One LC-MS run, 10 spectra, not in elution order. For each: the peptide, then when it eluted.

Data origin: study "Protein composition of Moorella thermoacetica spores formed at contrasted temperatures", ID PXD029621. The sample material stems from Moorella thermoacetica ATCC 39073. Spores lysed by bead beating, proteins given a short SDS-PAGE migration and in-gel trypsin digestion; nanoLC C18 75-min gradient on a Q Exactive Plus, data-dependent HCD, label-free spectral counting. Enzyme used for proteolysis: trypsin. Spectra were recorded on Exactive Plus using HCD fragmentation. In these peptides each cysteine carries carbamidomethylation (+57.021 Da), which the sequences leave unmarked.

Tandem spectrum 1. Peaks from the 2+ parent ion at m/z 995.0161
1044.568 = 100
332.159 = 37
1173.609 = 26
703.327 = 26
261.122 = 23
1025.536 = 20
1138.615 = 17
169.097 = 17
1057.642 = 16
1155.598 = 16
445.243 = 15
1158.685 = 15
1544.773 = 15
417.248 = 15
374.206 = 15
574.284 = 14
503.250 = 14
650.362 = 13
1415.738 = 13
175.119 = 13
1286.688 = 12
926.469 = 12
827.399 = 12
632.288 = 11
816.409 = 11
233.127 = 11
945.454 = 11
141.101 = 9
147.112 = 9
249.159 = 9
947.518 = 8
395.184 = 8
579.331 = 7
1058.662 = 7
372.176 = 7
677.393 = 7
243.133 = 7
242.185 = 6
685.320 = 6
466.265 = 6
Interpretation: APYIEEIEPPAEALATFK, probability 99%
Matched peaks: 147.112 y1 +K; 466.265 y4 +ATF; 947.518 y9; 1044.568 y10 +P; 1173.609 y11 +E; 1286.688 y12 +I; 1415.738 y13 +E; 1544.773 y14 +E; 169.097 b2 +AP; 332.159 b3 +Y; 445.243 b4 +I; 574.284 b5 +E; 703.327 b6 +E; 816.409 b7 +I; 945.454 b8 +E; 1155.598 y11-H2O; 685.320 b6-H2O; 141.101 a2; 417.248 a4; 233.127 int PY-CO; 243.133 int IE; 261.122 int PY; 372.176 int IEE; 374.206 int PYI; 503.250 int PYIE; 632.288 int PYIEE
Elution time: 72.1 minutes

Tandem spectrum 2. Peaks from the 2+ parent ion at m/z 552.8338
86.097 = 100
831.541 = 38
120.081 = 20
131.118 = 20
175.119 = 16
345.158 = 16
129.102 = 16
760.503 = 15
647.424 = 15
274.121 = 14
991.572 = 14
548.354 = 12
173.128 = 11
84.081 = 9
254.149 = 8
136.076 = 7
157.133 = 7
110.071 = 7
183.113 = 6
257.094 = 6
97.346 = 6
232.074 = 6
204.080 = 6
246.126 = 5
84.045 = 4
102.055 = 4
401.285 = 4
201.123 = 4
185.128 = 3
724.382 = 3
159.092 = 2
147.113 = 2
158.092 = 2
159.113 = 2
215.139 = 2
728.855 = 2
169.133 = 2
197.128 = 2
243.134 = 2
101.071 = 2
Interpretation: ICALVFLIR, probability 99%
Matched peaks: 175.119 y1 +R; 401.285 y3 +LI; 548.354 y4 +F; 647.424 y5 +V; 760.503 y6 +L; 831.541 y7 +A; 991.572 y8 +C; 274.121 b2 +IC; 345.158 b3 +A; 158.092 y1-NH3; 246.126 a2; 157.133 int AL-CO; 185.128 int AL; 204.080 int CA-CO; 232.074 int CA; 86.097 Imm-L/I; 120.081 Imm-F
Elution time: 74.9 minutes

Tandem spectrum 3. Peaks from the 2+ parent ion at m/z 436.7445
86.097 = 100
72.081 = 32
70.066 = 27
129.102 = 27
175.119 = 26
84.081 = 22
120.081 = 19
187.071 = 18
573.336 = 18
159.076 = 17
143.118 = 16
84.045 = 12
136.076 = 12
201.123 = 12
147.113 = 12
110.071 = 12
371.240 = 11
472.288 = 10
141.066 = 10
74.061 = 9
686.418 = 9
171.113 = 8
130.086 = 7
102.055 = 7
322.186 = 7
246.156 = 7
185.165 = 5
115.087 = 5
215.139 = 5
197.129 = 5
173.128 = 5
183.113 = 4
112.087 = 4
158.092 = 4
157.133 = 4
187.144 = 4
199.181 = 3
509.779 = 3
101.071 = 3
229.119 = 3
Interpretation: GELTTPVR, probability 99%
Matched peaks: 175.119 y1 +R; 371.240 y3 +PV; 472.288 y4 +T; 573.336 y5 +T; 686.418 y6 +L; 187.071 b2 +GE; 158.092 y1-NH3; 159.076 a2; 187.144 int LT-CO; 197.129 int PV; 215.139 int LT; 70.066 Imm-P; 72.081 Imm-V; 74.061 Imm-T; 84.045 Imm-E-H2O; 86.097 Imm-L/I; 102.055 Imm-E; 112.087 Imm-R-NH3
Elution time: 24.7 minutes

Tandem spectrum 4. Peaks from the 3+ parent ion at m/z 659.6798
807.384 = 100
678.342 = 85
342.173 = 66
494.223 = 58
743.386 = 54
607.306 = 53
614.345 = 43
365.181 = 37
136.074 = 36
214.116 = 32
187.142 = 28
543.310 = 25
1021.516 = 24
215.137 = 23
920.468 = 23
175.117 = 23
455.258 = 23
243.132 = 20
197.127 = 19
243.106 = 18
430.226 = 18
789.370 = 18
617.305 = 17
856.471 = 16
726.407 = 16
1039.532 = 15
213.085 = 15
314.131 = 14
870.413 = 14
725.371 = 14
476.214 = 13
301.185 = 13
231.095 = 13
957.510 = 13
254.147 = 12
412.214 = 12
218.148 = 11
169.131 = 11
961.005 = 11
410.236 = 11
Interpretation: VNQIGTLTETLEAIEM[+15.9949]AK, probability 99%
Matched peaks: 218.148 y2 +AK; 365.181 y3 +M[+15.9949]; 494.223 y4 +E; 607.306 y5 +I; 678.342 y6 +A; 807.384 y7 +E; 920.468 y8 +L; 1021.516 y9 +T; 214.116 b2 +VN; 342.173 b3 +Q; 455.258 b4 +I; 726.407 b7 +GTL; 301.185 y3-CH4SO; 430.226 y4-CH4SO; 476.214 y4-H2O; 543.310 y5-CH4SO; 614.345 y6-CH4SO; 743.386 y7-CH4SO; 789.370 y7-H2O; 856.471 y8-CH4SO; 957.510 y9-CH4SO; 617.305 y11-H2O(2+); 1039.532 b10-H2O; 187.142 int TL-CO; 197.127 int TL-H2O; 213.085 int TE-H2O; 215.137 int TL; 231.095 int TE; 243.106 int NQ; 243.132 int LE
Elution time: 81.8 minutes

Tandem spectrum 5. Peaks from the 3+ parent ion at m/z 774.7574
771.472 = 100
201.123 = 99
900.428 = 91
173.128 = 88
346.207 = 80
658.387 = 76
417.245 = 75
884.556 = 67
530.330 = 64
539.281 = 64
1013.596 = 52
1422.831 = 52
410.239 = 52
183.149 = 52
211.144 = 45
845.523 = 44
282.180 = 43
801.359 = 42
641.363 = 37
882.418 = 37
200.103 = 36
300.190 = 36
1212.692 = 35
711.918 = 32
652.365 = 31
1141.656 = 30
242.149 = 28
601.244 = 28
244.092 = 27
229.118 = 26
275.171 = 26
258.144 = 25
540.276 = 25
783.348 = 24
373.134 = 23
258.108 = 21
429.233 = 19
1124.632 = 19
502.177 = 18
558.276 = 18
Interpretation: SLVEEDQVPLAQELIQLAAQK, probability 99%
Matched peaks: 275.171 y2 +QK; 346.207 y3 +A; 417.245 y4 +A; 530.330 y5 +L; 658.387 y6 +Q; 771.472 y7 +I; 884.556 y8 +L; 1013.596 y9 +E; 1141.656 y10 +Q; 1212.692 y11 +A; 1422.831 y13 +PL; 711.918 y13(2+); 201.123 b2 +SL; 300.190 b3 +V; 429.233 b4 +E; 558.276 b5 +E; 801.359 b7 +DQ; 900.428 b8 +V; 258.144 y2-NH3; 641.363 y6-NH3; 1124.632 y10-NH3; 282.180 b3-H2O; 783.348 b7-H2O; 882.418 b8-H2O; 173.128 a2; 183.149 int PL-CO; 200.103 int AQ; 211.144 int PL; 229.118 int VE; 242.149 int IQ; 244.092 int DQ; 258.108 int QE; 373.134 int EDQ; 410.239 int PLAQ; 502.177 int EEDQ; 539.281 int PLAQE; 652.365 int PLAQEL
Elution time: 83.5 minutes

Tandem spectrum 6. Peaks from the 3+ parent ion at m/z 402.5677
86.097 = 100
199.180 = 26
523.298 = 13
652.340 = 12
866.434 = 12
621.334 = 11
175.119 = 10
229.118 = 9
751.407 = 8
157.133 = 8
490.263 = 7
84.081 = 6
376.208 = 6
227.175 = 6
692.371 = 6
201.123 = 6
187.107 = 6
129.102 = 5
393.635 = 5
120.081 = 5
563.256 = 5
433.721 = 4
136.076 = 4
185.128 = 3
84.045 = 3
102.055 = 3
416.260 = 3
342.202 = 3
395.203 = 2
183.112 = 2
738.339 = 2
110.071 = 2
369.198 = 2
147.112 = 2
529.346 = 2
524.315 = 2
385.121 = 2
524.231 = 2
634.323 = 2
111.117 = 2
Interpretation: IILDVEGYRK, probability 99%
Matched peaks: 147.112 y1 +K; 523.298 y4 +GYR; 652.340 y5 +E; 751.407 y6 +V; 376.208 y6(2+); 866.434 y7 +D; 433.721 y7(2+); 490.263 y8(2+) +L; 227.175 b2 +II; 129.102 y1-H2O; 634.323 y5-H2O; 199.180 a2; 201.123 int LD-CO; 229.118 int LD; 342.202 int ILD; 84.045 Imm-E-H2O; 84.081 Imm-K-NH3; 86.097 Imm-L/I; 102.055 Imm-E; 136.076 Imm-Y
Elution time: 42.2 minutes

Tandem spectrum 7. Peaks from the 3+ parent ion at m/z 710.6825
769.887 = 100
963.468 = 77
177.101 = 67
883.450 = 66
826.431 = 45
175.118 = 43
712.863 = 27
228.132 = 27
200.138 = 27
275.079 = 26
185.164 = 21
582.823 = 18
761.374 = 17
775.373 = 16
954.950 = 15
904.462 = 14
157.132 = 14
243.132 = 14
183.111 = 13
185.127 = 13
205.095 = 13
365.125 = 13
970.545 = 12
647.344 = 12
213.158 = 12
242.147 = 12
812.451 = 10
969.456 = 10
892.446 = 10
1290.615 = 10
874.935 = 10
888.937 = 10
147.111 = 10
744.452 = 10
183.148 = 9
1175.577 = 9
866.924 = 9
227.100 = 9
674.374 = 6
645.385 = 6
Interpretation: GFCNINMEAIMLEYIRR, probability 99%
Matched peaks: 175.118 y1 +R; 582.823 y9(2+); 647.344 y10(2+) +E; 712.863 y11(2+) +M; 769.887 y12(2+) +N; 826.431 y13(2+) +I; 883.450 y14(2+) +N; 963.468 y15(2+) +C; 205.095 b2 +GF; 365.125 b3 +C; 761.374 y12-NH3(2+); 874.935 y14-NH3(2+); 954.950 y15-NH3(2+); 969.456 b16-H2O(2+); 177.101 a2; 157.132 int AI-CO; 185.127 int AI; 200.138 int NI-CO; 228.132 int NI; 243.132 int LE; 275.079 int CN
Elution time: 81.2 minutes

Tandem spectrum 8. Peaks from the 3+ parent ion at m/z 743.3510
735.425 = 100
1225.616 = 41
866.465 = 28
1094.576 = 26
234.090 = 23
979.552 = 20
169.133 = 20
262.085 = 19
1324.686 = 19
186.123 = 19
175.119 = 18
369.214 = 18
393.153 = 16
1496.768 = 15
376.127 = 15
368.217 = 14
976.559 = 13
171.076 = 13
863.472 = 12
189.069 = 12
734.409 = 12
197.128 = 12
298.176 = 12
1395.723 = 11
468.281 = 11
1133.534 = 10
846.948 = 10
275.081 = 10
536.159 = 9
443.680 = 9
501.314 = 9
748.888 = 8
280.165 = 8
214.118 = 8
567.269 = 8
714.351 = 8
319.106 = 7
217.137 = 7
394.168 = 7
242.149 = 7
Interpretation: CTGGCPVTAVMDLMPHQVVR, probability 99%
Matched peaks: 175.119 y1 +R; 501.314 y4 +QVV; 735.425 y6 +PH; 368.217 y6(2+); 866.465 y7 +M; 979.552 y8 +L; 1094.576 y9 +D; 1225.616 y10 +M; 1324.686 y11 +V; 1395.723 y12 +A; 1496.768 y13 +T; 748.888 y13(2+); 846.948 y15(2+) +PV; 262.085 b2 +CT; 319.106 b3 +G; 376.127 b4 +G; 536.159 b5 +C; 234.090 a2; 169.133 int PV-CO; 197.128 int PV; 275.081 int GGC; 280.165 int PVT-H2O; 298.176 int PVT; 369.214 int PVTA; 468.281 int PVTAV
Elution time: 66.8 minutes

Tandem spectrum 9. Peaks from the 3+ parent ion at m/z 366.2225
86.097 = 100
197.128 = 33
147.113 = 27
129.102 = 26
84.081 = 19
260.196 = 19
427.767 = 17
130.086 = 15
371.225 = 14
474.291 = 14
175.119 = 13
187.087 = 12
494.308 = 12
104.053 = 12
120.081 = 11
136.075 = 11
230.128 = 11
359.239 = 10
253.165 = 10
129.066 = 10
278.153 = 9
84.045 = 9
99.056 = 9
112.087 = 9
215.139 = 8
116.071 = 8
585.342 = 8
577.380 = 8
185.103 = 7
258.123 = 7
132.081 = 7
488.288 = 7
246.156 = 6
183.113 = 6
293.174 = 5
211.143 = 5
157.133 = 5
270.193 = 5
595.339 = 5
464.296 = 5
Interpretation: EILRPPLMK, probability 99%
Matched peaks: 147.113 y1 +K; 278.153 y2 +M; 488.288 y4 +PL; 585.342 y5 +P; 293.174 y5(2+); 371.225 y6(2+) +R; 427.767 y7(2+) +L; 129.102 y1-H2O; 130.086 y1-NH3; 494.308 b4-H2O; 215.139 a2; 211.143 int PL; 270.193 int LR; 464.296 int LRPP; 84.045 Imm-E-H2O; 84.081 Imm-K-NH3; 86.097 Imm-L/I; 104.053 Imm-M; 112.087 Imm-R-NH3
Elution time: 41.7 minutes

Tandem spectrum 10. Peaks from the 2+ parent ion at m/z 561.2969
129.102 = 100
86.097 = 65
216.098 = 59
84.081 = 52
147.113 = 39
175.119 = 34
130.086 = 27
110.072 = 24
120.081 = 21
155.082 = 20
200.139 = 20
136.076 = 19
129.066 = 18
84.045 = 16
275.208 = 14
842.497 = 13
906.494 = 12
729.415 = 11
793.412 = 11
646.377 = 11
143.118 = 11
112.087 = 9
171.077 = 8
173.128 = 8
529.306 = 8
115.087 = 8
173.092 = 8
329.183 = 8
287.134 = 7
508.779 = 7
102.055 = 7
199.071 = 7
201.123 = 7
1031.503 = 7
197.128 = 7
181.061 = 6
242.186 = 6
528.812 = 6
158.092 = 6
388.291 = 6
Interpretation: TNLM[+15.9949]EELKK, probability 99%
Matched peaks: 147.113 y1 +K; 275.208 y2 +K; 388.291 y3 +L; 646.377 y5 +EE; 793.412 y6 +M[+15.9949]; 906.494 y7 +L; 216.098 b2 +TN; 329.183 b3 +L; 129.102 y1-H2O; 130.086 y1-NH3; 729.415 y6-CH4SO; 842.497 y7-CH4SO; 199.071 b2-NH3; 84.045 Imm-E-H2O; 84.081 Imm-K-NH3; 86.097 Imm-L/I; 102.055 Imm-E
Elution time: 24.3 minutes